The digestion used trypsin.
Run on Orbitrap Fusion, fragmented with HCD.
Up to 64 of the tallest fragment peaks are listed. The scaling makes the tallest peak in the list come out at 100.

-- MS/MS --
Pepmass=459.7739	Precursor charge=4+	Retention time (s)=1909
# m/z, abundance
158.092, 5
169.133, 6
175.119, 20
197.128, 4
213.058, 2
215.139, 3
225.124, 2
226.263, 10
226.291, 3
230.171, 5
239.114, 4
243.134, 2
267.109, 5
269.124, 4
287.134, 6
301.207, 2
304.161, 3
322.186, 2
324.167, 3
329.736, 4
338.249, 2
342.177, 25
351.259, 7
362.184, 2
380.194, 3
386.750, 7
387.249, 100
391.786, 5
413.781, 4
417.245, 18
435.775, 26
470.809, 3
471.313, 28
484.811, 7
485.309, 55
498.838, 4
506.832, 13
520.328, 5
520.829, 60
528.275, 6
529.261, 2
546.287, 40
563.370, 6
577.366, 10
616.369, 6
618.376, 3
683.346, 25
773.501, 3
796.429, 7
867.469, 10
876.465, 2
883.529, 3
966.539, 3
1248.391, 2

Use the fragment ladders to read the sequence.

The neutral mass calculated from the precursor m/z 459.7739 and charge 4+ is 1835.066 Da.

The y-ion series, read from the C-terminus, with a start of 19.018 (water plus a proton):
y1 175.119: +156.101 = R
y2 304.161: +129.042 = E
y3 417.245: +113.084 = L/I
y4 546.287: +129.042 = E
y5 683.346: +137.059 = H
y6 796.429: +113.083 = L/I
y7 867.469: +71.040 = A
y8 966.539: +99.070 = V
Subtracting the last y ion from MH+: 869.53 = an unread stretch

Putting the steps together: {869.53}VALHELER. This is not a full sequence. L is written for L/I.

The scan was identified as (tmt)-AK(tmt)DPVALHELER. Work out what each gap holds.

869.53 = (tmt)-AK(tmt)DP (calculated 869.538)
Calculated mass 1835.067 Da; observed 1835.066 Da.

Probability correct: 99%
Ions assigned: y1 (175.119), y2 (304.161), y3 (417.245), y4 (546.287), y5 (683.346), y5++ (342.177), y6 (796.429), y7 (867.469), y8 (966.539), b1 (301.207), b2++ (329.736), b3++ (387.249), b4++ (435.775), b5++ (485.309), b6++ (520.829), b7++ (577.366), y1-NH3 (158.092), y2-NH3 (287.134), y4-H2O (528.275), y4-NH3 (529.261), internal PV-CO (169.133), internal PV (197.128), internal EL-CO (215.139), internal EL-H2O (225.124), internal HE-CO (239.114), internal EL (243.134), internal HE (267.109), internal ALH (322.186), internal LHE-H2O (362.184), internal LHE (380.194), intact tag (230.171)